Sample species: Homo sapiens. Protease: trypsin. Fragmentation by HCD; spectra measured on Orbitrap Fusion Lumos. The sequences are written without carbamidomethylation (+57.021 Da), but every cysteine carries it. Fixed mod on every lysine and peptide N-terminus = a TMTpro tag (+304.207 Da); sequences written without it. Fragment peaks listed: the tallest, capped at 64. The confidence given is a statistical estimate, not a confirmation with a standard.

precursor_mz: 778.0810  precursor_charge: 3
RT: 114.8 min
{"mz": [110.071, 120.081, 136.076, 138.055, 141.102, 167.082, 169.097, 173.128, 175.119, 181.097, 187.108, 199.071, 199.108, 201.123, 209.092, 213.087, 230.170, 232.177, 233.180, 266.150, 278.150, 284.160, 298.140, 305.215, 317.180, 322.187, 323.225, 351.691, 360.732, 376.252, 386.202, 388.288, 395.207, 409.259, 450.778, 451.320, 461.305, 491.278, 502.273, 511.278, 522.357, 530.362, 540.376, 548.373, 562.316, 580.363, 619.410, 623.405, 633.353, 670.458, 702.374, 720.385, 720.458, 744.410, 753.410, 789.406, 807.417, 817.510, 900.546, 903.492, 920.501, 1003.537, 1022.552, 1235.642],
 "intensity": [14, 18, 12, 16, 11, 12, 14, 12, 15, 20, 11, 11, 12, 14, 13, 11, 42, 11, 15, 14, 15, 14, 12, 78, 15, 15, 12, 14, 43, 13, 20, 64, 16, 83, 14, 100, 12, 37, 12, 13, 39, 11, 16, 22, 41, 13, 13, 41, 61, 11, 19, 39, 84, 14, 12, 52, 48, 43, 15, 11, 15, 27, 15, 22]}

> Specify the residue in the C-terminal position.
That is lysine (K).

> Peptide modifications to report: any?
Yes, the peptide bears phosphorylation on T12.

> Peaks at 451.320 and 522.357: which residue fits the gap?
The residue matching the gap of 71.037 is alanine (A), residue mass 71.037.

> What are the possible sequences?
ADAASSLTVDVT(ph)PPTAK (prob. 0.98)

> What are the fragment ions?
[(451.320, "y1+"), (522.357, "y2+"), (623.405, "y3+"), (720.458, "y4+"), (360.732, "y4++"), (817.510, "y5+"), (409.259, "y5++"), (376.252, "b1+"), (491.278, "b2+"), (562.316, "b3+"), (633.353, "b4+"), (720.385, "b5+"), (807.417, "b6+"), (920.501, "b7+"), (1235.642, "b10+"), (900.546, "y6-H3PO4+"), (450.778, "y6-H3PO4++"), (702.374, "b5-H2O+"), (789.406, "b6-H2O+"), (1003.537, "b8-H2O+"), (173.128, "int SL-CO"), (181.097, "int PT-H2O"), (199.108, "int PT"), (201.123, "int SL"), (305.215, "intact tag")]

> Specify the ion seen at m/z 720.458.
Identity of m/z 720.458: y4+ - the last 4 residues (PTAK), charge 1+.

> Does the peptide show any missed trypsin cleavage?
No missed sites.

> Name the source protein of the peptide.
Golgi reassembly-stacking protein 2 (GORASP2, Q9H8Y8), residues 404 to 420.